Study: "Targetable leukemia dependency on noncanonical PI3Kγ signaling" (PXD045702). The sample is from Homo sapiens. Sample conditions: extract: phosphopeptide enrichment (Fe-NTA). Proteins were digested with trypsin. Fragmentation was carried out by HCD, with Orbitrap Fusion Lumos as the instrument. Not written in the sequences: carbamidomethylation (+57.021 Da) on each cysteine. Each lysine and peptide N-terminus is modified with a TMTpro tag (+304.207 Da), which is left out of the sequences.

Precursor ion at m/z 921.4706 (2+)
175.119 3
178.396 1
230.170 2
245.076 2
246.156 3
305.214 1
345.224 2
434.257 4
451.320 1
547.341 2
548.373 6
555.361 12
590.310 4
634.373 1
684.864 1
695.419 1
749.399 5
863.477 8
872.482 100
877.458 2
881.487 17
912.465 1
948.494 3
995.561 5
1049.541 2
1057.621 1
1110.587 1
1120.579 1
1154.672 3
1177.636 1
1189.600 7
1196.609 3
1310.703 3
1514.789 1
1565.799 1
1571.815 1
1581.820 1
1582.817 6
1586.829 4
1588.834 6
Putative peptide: ELSDQATAS[+79.9663]PIVAR
Confidence: 0.99
Elemental formula: C69[13C]7H130N19[15N]2O29P
Theoretical neutral mass: 1840.9256 Da
Precursor mass error: +0.5 ppm
Intensity explained: 69%
Bond coverage: 12 of 13
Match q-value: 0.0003
Labelled peaks: parent-H3PO4²⁺ at 872.48; y5 at 555.36; b9-H3PO4 at 1189.60; y10-H3PO4 at 995.56; b4 at 749.40; b1 at 434.26; y13-H3PO4 at 1310.70; b6 at 948.49; y2 at 246.16; y1 at 175.12; b5 at 877.46; b7 at 1049.54; b2 at 547.34; y3 at 345.22; b3 at 634.37; whole tag at 305.21; y7-H3PO4 at 695.42; y11-H3PO4 at 1110.59; parent-H2O²⁺ at 912.47; b8 at 1120.58